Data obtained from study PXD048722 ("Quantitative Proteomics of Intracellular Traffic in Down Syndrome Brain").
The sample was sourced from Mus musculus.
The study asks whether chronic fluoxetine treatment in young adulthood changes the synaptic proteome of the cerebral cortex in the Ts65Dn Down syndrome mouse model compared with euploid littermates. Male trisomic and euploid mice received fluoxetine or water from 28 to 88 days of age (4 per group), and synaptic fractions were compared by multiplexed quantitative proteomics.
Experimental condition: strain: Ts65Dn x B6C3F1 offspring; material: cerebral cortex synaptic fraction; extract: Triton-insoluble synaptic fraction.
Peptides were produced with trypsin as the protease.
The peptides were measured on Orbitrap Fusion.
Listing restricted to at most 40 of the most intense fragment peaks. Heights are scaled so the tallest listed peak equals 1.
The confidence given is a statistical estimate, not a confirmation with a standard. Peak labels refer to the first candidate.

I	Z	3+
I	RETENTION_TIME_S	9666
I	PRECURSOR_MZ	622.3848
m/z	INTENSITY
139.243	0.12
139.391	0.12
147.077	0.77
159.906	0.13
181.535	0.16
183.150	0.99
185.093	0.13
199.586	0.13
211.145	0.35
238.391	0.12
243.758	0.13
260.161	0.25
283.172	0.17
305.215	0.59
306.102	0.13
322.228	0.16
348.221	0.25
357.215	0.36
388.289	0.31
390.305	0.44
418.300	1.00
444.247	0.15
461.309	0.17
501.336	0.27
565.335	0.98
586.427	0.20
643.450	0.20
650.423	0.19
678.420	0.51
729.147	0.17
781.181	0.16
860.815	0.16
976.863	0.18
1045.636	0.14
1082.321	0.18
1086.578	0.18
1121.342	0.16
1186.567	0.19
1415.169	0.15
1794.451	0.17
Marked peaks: y1 (147.08), y2 (260.16), y3 (357.22), y4 (444.25), b1 (418.30), b2 (565.34), b3 (678.42), b2-CH4SO (501.34), a1 (390.31), a3 (650.42), int(IP-CO) (183.15), int(SP) (185.09), int(IP) (211.15), int(PLK[TMTpro]) (643.45), cleaved tag (305.22)
Sequence: [TMTpro]-IM[Oxidation]IPLK[TMTpro]TSPLQ - confident, 99%
Elemental formula: C73[13C]14H151N15[15N]4O22S; Monoisotopic mass: 1864.1353 Da; Explained intensity: 63%; Bond coverage: 7 of 10; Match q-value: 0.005; Organism: Mus musculus; Precursor neutral mass: 1864.133 Da